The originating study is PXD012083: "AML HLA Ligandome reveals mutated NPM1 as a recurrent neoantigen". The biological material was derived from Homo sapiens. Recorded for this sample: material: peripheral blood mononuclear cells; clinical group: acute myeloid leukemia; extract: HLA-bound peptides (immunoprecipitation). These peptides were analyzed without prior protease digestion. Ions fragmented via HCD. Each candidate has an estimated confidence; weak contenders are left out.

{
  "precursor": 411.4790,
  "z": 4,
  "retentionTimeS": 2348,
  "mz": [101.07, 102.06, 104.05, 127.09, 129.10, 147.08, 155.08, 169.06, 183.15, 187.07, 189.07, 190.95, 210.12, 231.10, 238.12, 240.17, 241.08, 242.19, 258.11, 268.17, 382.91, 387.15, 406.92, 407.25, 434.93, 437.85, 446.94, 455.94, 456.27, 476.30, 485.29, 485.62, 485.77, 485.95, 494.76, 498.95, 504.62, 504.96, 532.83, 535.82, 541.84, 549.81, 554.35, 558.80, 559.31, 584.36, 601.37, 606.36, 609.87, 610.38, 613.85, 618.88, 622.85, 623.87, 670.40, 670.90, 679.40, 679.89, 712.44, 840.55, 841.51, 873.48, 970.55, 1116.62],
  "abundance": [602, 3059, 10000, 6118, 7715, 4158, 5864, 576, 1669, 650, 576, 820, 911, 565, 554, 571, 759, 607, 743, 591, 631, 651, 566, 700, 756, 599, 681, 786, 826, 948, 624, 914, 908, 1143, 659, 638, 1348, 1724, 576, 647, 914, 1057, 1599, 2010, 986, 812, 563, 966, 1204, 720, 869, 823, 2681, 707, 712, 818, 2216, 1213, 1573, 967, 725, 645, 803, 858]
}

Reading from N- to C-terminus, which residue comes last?
Alanine, A.

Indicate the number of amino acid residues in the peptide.
The peptide has 15 residues.

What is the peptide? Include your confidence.
1. MGPLKKDRIAKEEGA (confidence 0.99)

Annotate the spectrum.
immonium E	102.06
immonium M	104.05
y2	147.08
b2	189.07
y3-18	258.11
internal GPL	268.17
y4-18	387.15
y13^3	485.62
y13^3 13C	485.95
y9^2	494.76
y14^3	504.62
y14^3 13C	504.96
y10-18^2	549.81
y10^2	558.80
y11-18^2	613.85
y11^2	622.85
y12-18^2	670.40
y12-18^2 13C	670.90
y12^2	679.40
y8	873.48
y10	1116.62

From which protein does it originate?
Large ribosomal subunit protein uL3 (RPL3, P39023), residues 389 to 403.